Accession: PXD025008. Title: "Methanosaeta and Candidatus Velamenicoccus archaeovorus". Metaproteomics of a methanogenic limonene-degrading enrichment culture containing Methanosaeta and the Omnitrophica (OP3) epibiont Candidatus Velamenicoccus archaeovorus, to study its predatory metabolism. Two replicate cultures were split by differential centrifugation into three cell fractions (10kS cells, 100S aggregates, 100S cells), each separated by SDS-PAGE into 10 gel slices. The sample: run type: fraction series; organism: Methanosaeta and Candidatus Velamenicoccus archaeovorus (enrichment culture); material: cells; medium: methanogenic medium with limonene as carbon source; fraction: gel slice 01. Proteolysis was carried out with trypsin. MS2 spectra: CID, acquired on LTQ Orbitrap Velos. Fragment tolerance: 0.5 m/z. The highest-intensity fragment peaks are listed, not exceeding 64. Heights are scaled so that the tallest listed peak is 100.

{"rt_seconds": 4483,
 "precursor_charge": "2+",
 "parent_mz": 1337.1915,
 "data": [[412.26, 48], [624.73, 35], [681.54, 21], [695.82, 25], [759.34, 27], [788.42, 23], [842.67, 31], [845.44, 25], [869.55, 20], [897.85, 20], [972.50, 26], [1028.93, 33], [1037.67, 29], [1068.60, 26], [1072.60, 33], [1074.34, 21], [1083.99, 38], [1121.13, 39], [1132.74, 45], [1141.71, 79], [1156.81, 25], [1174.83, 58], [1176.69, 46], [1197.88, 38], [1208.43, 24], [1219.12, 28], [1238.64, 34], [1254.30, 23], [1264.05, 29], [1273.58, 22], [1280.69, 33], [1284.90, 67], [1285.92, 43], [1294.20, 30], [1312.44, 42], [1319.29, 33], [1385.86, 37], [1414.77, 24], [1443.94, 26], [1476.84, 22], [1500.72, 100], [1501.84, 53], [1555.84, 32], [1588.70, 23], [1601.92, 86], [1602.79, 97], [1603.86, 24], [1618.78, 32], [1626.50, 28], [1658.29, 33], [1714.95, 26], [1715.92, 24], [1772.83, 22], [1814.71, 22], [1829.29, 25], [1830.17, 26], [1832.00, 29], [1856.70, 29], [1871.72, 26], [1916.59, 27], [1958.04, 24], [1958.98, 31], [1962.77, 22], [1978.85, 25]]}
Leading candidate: IYDPLNENITDTSNQLFAIVPAPK
Certainty: secure
Modified residues: none
Formula: C121H189N29O39
Calculated monoisotopic mass: 2672.3697 Da
Bonds covered: 14 of 23
Order taken from the database: Y2-D3, P4-N6, N14-L16, I19-V20, P21-K24
Peak identities: 412.26: y4; 624.73: y6; 842.67: y8; 845.44: b7; 1072.60: b9; 1141.71: y21²⁺; 1156.81: b10-NH3; 1197.88: y11; 1280.69: y23²⁺; 1284.90: y12; 1285.92: y12+i; 1385.86: y13; 1476.84: b13; 1500.72: y14; 1501.84: y14+i; 1601.92: y15; 1602.79: y15+i; 1714.95: y16; 1715.92: y16+i; 1829.29: y17; 1830.17: y17+i; 1832.00: b16; 1958.04: y18; 1958.98: y18+i; 1978.85: b17